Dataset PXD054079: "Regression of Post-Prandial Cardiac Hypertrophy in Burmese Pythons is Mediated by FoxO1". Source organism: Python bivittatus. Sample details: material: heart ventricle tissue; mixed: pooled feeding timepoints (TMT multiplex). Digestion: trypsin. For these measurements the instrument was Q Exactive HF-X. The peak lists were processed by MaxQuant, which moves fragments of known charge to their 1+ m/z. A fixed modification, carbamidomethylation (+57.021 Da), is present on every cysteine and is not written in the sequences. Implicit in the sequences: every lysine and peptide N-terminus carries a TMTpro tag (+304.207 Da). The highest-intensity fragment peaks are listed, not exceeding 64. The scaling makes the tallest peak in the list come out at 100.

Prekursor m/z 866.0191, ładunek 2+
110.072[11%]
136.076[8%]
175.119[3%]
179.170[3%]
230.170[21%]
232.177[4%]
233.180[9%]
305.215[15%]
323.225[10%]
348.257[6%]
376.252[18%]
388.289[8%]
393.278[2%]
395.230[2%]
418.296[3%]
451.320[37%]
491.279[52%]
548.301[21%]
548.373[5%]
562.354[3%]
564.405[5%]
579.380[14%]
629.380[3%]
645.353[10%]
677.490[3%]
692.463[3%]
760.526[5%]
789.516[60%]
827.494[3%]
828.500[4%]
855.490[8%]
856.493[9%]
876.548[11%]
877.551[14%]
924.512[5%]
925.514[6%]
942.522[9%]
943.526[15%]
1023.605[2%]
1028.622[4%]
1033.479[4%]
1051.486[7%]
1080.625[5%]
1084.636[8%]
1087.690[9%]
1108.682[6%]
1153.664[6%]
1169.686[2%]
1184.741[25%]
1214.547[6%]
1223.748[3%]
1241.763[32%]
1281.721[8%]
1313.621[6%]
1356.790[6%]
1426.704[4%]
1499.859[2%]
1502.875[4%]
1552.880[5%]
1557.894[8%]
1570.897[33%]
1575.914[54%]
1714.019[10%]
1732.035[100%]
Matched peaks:
451.320: y1+ +K
579.380: y2+ +Q
692.463: y3+ +L
789.516: y4+ +P
876.548: y5+ +S
376.252: b1+ +A
491.279: b2+ +D
548.301: b3+ +G
645.353: b4+ +P
855.490: b6+ +PL
942.522: b7+ +S
562.354: y2-NH3+
924.512: b7-H2O+
348.257: a1+
827.494: a6+
395.230: int PPLS
305.215: intact tag
856.493: b6+ isotope
Proposed peptide: ADGPPLSPLQK - 99%
Elemental formula: C66[13C]14H133N15[15N]4O22
Calculated mass: 1730.0224 Da
Intensity explained: 37%
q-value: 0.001
Protein: Microtubule-associated protein (MAP4, A0A9F5IVT9)
Observed mass: 1730.024 Da
Stretches of unproven order: P5-L6